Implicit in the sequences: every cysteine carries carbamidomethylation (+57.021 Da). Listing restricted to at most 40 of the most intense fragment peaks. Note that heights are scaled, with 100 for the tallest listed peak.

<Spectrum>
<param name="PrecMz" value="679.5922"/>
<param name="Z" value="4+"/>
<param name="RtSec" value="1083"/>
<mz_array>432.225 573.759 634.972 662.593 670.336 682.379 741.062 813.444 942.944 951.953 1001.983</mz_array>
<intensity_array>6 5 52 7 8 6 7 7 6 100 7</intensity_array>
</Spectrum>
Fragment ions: y4 432.225 | y12²⁺ 670.336 | y19²⁺ 951.953 | y19³⁺ 634.972 | b8 813.444 | y19-H2O²⁺ 942.944
Assignment: AKQGETVVPGGTGGHSLEAQEHLAEGR (low)
Observed mass: 2714.340 Da

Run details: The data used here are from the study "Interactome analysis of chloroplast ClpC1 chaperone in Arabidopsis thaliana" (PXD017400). The specimen is from Arabidopsis thaliana. Conditions of this sample: material: rosette leaf, StrepTactin affinity eluate. Digestion: trypsin. Spectra were acquired on Q Exactive.